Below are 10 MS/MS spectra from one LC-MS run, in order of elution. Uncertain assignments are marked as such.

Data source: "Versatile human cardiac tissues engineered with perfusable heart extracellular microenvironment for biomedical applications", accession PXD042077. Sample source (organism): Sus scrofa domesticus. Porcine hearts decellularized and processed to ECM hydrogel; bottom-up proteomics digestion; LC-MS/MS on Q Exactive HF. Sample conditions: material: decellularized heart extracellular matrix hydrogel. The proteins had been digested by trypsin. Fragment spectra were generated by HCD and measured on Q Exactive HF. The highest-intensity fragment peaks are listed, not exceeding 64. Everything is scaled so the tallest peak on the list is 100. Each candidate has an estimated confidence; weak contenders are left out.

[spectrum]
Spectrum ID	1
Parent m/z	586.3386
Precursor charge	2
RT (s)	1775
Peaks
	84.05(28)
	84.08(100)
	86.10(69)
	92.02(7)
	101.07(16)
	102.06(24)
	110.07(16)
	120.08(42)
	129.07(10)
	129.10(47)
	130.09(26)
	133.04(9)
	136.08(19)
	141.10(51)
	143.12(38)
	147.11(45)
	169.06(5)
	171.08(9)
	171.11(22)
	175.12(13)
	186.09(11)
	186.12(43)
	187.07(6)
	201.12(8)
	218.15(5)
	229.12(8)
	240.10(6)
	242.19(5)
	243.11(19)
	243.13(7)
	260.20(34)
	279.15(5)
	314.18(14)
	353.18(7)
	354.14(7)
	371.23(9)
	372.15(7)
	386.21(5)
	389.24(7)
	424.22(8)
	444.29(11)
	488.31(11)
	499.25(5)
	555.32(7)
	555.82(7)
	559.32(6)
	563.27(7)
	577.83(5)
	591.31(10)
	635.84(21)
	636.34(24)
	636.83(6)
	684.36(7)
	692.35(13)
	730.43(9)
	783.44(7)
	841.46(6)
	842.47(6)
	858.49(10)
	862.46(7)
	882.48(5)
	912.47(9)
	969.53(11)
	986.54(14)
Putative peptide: [+57.0215]-KQQLEVELK
Estimated probability: 0.60
Runners-up: K[+57.0215]QQLEVELK (0.30)
Too few site-determining ions to place the modification firmly.
Peak labels under the best match: 147.11 -> y1; 260.20 -> y2; 389.24 -> y3; 488.31 -> y4; 730.43 -> y6; 858.49 -> y7; 986.54 -> y8; 186.12 -> b1; 314.18 -> b2; 555.32 -> b4; 684.36 -> b5; 783.44 -> b6; 912.47 -> b7; 129.10 -> y1-H2O; 130.09 -> y1-NH3; 242.19 -> y2-H2O; 371.23 -> y3-H2O; 841.46 -> y7-NH3; 969.53 -> y8-NH3; 424.22 -> b3-H2O; 577.83 -> precursor-NH3++; 499.25 -> internal QQLE; 84.05 -> E-H2O immonium; 84.08 -> K-NH3 immonium; 86.10 -> L/I immonium; 101.07 -> Q immonium; 102.06 -> E immonium

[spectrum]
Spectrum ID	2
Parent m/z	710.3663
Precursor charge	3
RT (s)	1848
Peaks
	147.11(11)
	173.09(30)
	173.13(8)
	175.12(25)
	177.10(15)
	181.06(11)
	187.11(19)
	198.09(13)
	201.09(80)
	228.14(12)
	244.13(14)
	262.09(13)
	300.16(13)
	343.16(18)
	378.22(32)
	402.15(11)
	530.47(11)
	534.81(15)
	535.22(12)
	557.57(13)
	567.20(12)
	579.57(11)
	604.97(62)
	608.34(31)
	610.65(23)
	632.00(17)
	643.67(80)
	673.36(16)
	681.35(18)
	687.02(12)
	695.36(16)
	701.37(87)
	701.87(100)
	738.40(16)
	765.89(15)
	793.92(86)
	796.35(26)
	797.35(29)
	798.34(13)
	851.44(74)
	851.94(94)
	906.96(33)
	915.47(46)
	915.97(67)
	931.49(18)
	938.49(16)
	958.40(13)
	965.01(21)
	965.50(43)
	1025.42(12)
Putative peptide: AEVQDK[+57.0215]GEFLAEGGGVRGPR
Estimated probability: 0.35
Peak labels: 175.12 -> y1; 378.22 -> y8++; 534.81 -> y11++; 608.34 -> y12++; 701.37 -> y14++; 793.92 -> y15++; 851.44 -> y16++; 915.47 -> y17++; 610.65 -> y17+++; 965.01 -> y18++; 643.67 -> y18+++; 201.09 -> b2; 300.16 -> b3; 738.40 -> y8-NH3; 938.49 -> y10-NH3; 906.96 -> y17-NH3++; 173.09 -> a2; 228.14 -> internal VQ; 343.16 -> internal VQD; 701.87 -> y14++ M+1; 851.94 -> y16++ M+1; 915.97 -> y17++ M+1; 965.50 -> y18++ M+1

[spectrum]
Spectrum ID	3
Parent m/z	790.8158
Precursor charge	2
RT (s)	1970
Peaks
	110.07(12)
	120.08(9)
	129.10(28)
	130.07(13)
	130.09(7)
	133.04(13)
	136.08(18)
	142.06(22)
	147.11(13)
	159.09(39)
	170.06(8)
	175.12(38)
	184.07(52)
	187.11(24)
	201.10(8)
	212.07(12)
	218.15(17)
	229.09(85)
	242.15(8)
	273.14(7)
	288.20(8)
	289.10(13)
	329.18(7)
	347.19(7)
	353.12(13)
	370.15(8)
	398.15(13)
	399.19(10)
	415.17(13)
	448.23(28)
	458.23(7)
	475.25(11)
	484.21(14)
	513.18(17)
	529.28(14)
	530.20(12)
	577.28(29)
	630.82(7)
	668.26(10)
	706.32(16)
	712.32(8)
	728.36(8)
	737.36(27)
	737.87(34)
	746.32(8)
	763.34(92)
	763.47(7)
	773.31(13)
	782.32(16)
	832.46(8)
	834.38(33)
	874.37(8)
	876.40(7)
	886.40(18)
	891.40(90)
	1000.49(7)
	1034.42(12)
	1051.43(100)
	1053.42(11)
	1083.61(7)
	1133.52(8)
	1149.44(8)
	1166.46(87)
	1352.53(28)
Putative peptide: [+57.0215]-GNWDC[+57.0215]GAGEEC[+57.0215]IR
Estimated probability: 0.65
Peak labels: 175.12 -> y1; 288.20 -> y2; 448.23 -> y3; 577.28 -> y4; 706.32 -> y5; 763.34 -> y6; 834.38 -> y7; 891.40 -> y8; 1051.43 -> y9; 1166.46 -> y10; 1352.53 -> y11; 229.09 -> b2; 415.17 -> b3; 530.20 -> b4; 746.32 -> y6-NH3; 874.37 -> y8-NH3; 1034.42 -> y9-NH3; 1149.44 -> y10-NH3; 668.26 -> y11-NH3++; 212.07 -> b2-NH3; 398.15 -> b3-NH3; 513.18 -> b4-NH3; 201.10 -> a2; 289.10 -> internal C[+57.0215]GA; 133.04 -> C(cam) immonium; 159.09 -> W immonium

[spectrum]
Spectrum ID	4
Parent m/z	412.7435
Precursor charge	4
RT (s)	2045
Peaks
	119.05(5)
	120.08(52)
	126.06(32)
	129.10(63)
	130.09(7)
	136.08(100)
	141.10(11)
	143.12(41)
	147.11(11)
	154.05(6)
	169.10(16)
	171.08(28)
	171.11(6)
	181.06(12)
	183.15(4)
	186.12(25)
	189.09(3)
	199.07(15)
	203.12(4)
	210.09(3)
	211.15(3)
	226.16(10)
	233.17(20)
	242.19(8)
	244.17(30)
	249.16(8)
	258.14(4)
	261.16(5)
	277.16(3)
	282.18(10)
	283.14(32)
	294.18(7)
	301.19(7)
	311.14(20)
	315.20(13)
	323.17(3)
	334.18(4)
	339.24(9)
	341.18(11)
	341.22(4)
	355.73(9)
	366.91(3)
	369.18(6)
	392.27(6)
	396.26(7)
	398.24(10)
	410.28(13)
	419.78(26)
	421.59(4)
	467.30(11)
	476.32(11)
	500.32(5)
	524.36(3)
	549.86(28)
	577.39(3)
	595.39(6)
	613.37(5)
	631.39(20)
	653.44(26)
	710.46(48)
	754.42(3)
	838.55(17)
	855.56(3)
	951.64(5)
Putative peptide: unknown

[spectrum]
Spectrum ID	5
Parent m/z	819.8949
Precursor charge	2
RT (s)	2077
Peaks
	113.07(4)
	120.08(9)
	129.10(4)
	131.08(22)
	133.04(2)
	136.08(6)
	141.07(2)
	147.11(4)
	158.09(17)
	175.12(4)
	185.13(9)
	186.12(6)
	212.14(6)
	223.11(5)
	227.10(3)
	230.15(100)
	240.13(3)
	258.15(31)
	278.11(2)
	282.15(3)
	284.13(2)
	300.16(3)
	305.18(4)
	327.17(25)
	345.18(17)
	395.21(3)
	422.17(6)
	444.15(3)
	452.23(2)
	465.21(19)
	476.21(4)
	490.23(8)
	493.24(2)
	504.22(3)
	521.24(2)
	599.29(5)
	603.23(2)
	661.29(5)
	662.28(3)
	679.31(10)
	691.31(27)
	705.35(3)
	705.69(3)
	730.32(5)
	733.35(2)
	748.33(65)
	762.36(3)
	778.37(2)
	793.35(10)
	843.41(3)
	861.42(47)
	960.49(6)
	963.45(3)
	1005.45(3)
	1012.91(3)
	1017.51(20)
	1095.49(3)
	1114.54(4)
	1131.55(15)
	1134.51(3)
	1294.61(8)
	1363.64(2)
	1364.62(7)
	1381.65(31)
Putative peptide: [+57.0215]-TVSYNGVLGPEC[+57.0215]GTK
Estimated probability: 0.60
Peak labels: 147.11 -> y1; 305.18 -> y3; 465.21 -> y4; 691.31 -> y6; 748.33 -> y7; 861.42 -> y8; 960.49 -> y9; 1017.51 -> y10; 1131.55 -> y11; 1294.61 -> y12; 1381.65 -> y13; 258.15 -> b2; 345.18 -> b3; 679.31 -> b6; 778.37 -> b7; 129.10 -> y1-H2O; 730.32 -> y7-H2O; 843.41 -> y8-H2O; 1363.64 -> y13-H2O; 1364.62 -> y13-NH3; 240.13 -> b2-H2O; 327.17 -> b3-H2O; 490.23 -> b4-H2O; 661.29 -> b6-H2O; 662.28 -> b6-NH3; 131.08 -> a1; 230.15 -> a2; 227.10 -> internal PE; 278.11 -> internal YN; 284.13 -> internal GPE; 422.17 -> internal SYNG; 444.15 -> internal GPEC[+57.0215]; 133.04 -> C(cam) immonium; 136.08 -> Y immonium

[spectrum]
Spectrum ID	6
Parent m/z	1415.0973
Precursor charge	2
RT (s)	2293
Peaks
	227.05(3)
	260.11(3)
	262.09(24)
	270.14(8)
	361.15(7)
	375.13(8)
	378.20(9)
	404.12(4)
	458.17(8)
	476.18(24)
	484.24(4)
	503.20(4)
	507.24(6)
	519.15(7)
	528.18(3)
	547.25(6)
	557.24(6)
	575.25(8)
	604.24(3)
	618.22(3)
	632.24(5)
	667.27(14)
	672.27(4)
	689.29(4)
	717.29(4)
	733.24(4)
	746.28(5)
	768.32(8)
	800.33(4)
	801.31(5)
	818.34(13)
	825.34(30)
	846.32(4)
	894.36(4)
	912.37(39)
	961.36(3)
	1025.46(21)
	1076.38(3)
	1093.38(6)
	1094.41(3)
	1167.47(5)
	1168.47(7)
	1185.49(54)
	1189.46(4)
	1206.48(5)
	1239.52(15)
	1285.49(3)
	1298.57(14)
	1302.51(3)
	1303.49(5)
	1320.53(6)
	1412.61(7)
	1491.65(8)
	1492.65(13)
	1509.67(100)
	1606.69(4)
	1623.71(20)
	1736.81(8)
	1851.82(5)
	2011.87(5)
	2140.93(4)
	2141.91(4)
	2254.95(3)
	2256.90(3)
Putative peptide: no reliable match

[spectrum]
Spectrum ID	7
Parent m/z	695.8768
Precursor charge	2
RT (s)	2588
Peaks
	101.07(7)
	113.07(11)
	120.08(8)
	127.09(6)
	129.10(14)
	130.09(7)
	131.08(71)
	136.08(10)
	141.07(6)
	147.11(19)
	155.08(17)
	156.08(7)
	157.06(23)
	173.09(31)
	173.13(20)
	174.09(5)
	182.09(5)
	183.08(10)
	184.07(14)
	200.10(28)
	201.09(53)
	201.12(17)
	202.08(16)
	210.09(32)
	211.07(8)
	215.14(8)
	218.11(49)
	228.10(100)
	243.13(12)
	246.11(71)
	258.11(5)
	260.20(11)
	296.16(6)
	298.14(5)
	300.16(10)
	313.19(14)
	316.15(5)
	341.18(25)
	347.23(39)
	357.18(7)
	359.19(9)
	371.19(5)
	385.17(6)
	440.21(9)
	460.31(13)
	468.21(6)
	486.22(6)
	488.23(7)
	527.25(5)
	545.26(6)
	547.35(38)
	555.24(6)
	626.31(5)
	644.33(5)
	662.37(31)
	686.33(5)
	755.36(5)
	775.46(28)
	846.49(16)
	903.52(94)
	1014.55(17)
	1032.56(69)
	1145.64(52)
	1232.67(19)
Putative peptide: [+57.0215]-TSLEGALDSLSLK
Estimated probability: 0.80
Peak labels: 147.11 -> y1; 260.20 -> y2; 347.23 -> y3; 460.31 -> y4; 547.35 -> y5; 662.37 -> y6; 775.46 -> y7; 846.49 -> y8; 903.52 -> y9; 1032.56 -> y10; 1145.64 -> y11; 1232.67 -> y12; 246.11 -> b2; 359.19 -> b3; 488.23 -> b4; 545.26 -> b5; 129.10 -> y1-H2O; 130.09 -> y1-NH3; 1014.55 -> y10-H2O; 228.10 -> b2-H2O; 341.18 -> b3-H2O; 527.25 -> b5-H2O; 131.08 -> a1; 218.11 -> a2; 173.13 -> internal SL-CO; 201.12 -> internal SL; 215.14 -> internal LE-CO; 243.13 -> internal LE; 258.11 -> internal EGA; 298.14 -> internal LDS-H2O; 300.16 -> internal LEG; 316.15 -> internal LDS; 357.18 -> internal GALD; 371.19 -> internal LEGA

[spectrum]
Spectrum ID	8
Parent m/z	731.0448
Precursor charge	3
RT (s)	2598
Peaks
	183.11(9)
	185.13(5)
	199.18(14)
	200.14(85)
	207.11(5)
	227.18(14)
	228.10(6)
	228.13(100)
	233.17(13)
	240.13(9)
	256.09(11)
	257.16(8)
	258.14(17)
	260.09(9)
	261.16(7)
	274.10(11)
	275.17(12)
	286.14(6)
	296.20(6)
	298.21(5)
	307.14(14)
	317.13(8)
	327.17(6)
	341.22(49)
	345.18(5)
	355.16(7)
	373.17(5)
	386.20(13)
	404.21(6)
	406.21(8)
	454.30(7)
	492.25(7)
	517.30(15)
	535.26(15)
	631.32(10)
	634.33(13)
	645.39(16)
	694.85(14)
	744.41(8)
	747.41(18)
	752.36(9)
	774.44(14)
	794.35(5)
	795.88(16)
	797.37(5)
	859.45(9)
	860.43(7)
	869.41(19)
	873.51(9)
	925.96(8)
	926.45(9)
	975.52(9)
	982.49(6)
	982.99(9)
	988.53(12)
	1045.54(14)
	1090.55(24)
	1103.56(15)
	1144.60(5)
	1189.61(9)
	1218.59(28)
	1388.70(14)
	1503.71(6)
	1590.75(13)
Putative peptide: [+57.0215]-VALLFSDGLDDDVEKLEQK
Estimated probability: 0.70
Peak labels: 275.17 -> y2; 404.21 -> y3; 517.30 -> y4; 645.39 -> y5; 774.44 -> y6; 873.51 -> y7; 988.53 -> y8; 1103.56 -> y9; 1218.59 -> y10; 1388.70 -> y12; 694.85 -> y12++; 1503.71 -> y13; 752.36 -> y13++; 1590.75 -> y14; 795.88 -> y14++; 869.41 -> y15++; 925.96 -> y16++; 982.49 -> y17++; 228.13 -> b2; 341.22 -> b3; 454.30 -> b4; 257.16 -> y2-H2O; 258.14 -> y2-NH3; 386.20 -> y3-H2O; 200.14 -> a2; 185.13 -> internal AL; 199.18 -> internal LL-CO; 227.18 -> internal LL; 233.17 -> internal LF-CO; 260.09 -> internal SDG; 261.16 -> internal LF; 286.14 -> internal DGL; 298.21 -> internal ALL; 373.17 -> internal SDGL; 982.99 -> y17++ M+1

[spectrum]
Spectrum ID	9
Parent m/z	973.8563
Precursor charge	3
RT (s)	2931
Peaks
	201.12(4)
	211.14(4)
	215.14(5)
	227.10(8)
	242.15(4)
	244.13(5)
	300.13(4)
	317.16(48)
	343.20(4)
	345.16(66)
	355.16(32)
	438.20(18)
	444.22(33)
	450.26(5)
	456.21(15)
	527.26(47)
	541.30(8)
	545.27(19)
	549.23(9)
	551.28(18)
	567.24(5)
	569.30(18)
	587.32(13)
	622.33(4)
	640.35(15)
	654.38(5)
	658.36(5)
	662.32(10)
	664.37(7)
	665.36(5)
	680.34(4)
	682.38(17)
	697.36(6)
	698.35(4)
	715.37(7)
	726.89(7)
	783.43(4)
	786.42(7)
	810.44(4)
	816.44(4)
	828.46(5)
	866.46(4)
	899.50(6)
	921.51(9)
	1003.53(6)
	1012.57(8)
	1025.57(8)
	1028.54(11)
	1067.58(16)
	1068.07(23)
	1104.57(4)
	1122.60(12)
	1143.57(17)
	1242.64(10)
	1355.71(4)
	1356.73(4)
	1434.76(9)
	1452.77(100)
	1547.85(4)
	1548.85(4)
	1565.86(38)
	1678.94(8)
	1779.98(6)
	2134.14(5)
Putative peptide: [+57.0215]-TWVTLQPEQTILPLVDEALQHTTTK
Estimated probability: 0.70
Peak labels: 450.26 -> y4; 587.32 -> y5; 715.37 -> y6; 828.46 -> y7; 899.50 -> y8; 1028.54 -> y9; 1143.57 -> y10; 1242.64 -> y11; 1355.71 -> y12; 1452.77 -> y13; 726.89 -> y13++; 1565.86 -> y14; 783.43 -> y14++; 1678.94 -> y15; 1779.98 -> y16; 2134.14 -> y19; 1067.58 -> y19++; 345.16 -> b2; 444.22 -> b3; 545.27 -> b4; 658.36 -> b5; 786.42 -> b6; 698.35 -> y6-NH3; 1434.76 -> y13-H2O; 1547.85 -> y14-H2O; 1122.60 -> y20-H2O++; 527.26 -> b4-H2O; 640.35 -> b5-H2O; 317.16 -> a2; 201.12 -> internal VT; 211.14 -> internal LP; 215.14 -> internal TL; 227.10 -> internal PE; 242.15 -> internal LQ; 343.20 -> internal TLQ; 355.16 -> internal QPE; 456.21 -> internal PEQT; 569.30 -> internal PEQTI; 682.38 -> internal PEQTIL; 1068.07 -> y19++ M+1; 1356.73 -> y12 M+1; 1548.85 -> y14-H2O M+1

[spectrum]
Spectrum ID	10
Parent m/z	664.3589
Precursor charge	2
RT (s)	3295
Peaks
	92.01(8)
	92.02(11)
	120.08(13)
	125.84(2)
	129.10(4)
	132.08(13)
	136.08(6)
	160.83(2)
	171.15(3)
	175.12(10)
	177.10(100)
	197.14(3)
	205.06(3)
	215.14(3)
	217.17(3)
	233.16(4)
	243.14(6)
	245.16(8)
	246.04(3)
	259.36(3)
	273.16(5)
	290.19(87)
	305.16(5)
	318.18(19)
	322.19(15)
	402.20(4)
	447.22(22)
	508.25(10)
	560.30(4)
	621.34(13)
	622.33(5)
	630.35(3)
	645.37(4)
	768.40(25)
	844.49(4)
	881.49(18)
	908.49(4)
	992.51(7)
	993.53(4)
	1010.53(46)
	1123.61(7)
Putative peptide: [+57.0215]-FLELFLGEFR
Estimated probability: 0.85
Peak labels: 175.12 -> y1; 322.19 -> y2; 508.25 -> y4; 621.34 -> y5; 768.40 -> y6; 881.49 -> y7; 1010.53 -> y8; 1123.61 -> y9; 318.18 -> b2; 447.22 -> b3; 560.30 -> b4; 305.16 -> y2-NH3; 177.10 -> a1; 290.19 -> a2; 215.14 -> internal LE-CO; 243.14 -> internal LE; 120.08 -> F immonium